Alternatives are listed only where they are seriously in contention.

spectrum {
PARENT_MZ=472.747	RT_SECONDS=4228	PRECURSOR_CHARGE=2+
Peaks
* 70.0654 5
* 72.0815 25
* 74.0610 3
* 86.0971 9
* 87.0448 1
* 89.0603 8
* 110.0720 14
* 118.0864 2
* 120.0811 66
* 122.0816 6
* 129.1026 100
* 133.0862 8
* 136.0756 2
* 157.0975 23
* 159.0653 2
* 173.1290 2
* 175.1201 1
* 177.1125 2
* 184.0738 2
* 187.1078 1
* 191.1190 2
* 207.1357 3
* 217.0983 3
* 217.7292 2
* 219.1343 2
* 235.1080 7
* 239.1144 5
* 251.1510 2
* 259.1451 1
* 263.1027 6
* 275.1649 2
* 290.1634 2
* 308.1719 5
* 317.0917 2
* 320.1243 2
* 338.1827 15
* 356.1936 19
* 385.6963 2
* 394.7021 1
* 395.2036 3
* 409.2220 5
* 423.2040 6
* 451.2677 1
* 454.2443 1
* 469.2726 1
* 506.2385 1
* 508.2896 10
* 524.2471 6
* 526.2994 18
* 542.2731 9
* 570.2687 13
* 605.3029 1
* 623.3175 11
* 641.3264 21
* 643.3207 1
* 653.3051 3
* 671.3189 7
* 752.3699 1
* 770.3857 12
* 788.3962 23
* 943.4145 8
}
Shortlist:
1) GVFDGLHTV, probability 0.99
Mods: none; Chemical formula: C43H65N11O13; Intensity explained: 77%; Backbone bonds with an ion: 6 of 8; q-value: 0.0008; From protein: Biotinidase (BTD, P43251); Protein positions: 441-449; Neutral mass: 943.479 Da; Residues whose order the peaks leave open: G1-V2, G5-L6
Matched peaks:
imm. V 72.08
imm. T 74.06
imm. L/I 86.10
imm. H 110.07
y1 118.09
imm. F 120.08
a2 129.10
b2 157.10
y2 219.13
internal FD-CO 235.11
internal HT 239.11
internal LH 251.15
internal FD 263.10
internal GLH 308.17
internal FDG 320.12
y3-H2O 338.18
y3 356.19
y7-H2O²⁺ 385.70
y7²⁺ 394.70
internal GLHT 409.22
y4-H2O 451.27
y5-H2O 508.29
y5 526.30
y6-H2O 623.32
y6 641.33
y7-H2O 770.39
y7 788.40

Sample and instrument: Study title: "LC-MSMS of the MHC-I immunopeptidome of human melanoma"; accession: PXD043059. The sample material stems from Homo sapiens. Recorded for this sample: extract: MHC class I immunoprecipitated peptides. The peptides were not produced by a protease digestion step. MS instrument: orbitrap.